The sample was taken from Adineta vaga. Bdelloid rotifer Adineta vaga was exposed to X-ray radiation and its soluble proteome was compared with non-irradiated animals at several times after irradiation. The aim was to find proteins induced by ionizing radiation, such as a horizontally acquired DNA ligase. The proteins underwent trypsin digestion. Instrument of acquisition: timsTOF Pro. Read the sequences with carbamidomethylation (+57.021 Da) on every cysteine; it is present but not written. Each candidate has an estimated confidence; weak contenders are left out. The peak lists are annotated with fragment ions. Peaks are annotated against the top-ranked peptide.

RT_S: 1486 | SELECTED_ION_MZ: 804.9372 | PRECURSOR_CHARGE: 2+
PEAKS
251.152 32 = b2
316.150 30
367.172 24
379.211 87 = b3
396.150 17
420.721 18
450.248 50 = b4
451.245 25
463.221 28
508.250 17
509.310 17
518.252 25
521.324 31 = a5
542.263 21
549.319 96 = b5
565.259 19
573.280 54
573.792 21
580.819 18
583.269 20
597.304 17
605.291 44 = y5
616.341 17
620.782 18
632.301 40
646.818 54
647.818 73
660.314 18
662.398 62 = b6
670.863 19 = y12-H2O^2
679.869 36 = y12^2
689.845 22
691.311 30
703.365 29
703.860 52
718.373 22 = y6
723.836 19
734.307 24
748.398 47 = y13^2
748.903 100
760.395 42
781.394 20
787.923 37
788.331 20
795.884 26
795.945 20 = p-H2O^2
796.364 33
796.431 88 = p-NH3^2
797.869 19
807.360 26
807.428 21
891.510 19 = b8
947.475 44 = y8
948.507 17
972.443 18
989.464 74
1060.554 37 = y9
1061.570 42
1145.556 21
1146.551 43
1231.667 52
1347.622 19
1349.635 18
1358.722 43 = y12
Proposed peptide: IHQAVITQINNETK
Estimated probability: 99%
Elemental formula: C69H117N21O23
Calculated monoisotopic mass: 1607.8631 Da
Error: -2.0 ppm
Share of listed intensity explained: 35%
Observed mass: 1607.860 Da
Probably co-isolated: SDIFGVNDKNEQNK, charge 2, m/z 804.39; its peaks: 316.150 [b3], 463.221 [b4], 632.301 [y5], 760.395 [y6], 989.464 [y8], 1145.556 [y10], 1347.622 [b12]